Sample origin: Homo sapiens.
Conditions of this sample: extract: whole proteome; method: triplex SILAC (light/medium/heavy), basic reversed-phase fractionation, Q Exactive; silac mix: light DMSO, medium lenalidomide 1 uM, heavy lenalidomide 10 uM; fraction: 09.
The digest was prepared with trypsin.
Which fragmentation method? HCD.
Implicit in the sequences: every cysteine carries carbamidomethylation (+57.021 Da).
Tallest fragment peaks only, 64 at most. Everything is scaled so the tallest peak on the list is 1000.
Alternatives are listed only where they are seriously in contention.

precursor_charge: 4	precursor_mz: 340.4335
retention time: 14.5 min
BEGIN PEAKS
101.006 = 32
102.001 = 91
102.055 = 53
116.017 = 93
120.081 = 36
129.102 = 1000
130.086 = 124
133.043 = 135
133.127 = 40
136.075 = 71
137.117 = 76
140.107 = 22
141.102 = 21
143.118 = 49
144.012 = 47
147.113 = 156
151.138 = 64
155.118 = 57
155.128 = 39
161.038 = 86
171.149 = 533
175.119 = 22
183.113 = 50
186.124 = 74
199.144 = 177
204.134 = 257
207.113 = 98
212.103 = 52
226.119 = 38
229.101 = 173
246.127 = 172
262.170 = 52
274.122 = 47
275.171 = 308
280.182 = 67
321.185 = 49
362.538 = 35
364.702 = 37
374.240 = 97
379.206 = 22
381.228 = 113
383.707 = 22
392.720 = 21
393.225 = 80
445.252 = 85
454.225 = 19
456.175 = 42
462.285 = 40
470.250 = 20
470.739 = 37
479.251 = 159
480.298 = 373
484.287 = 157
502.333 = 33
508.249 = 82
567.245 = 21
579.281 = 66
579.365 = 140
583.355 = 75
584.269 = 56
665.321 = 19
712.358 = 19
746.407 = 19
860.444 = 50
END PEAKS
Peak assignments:
147.113 y1
204.134 y2
275.171 y3
374.240 y4
502.333 y5
746.407 y7
860.444 y8
479.251 y9++
362.538 y10+++
274.122 b2
129.102 y1-H2O
130.086 y1-NH3
186.124 y2-H2O
364.702 y7-H2O++
470.250 y9-H2O++
470.739 y9-NH3++
133.043 a1
246.127 a2
456.175 internal PNED
584.269 internal PNEDK
102.055 imm. E
Peptide call: CIKPNEDKVAGK (99%)
Modifications: only the fixed ones
Molecular formula: C57H99N17O19S
Calculated monoisotopic mass: 1357.7024 Da
Bond coverage: 9 of 11
From protein: Unconventional myosin-Ig (MYO1G, B0I1T2)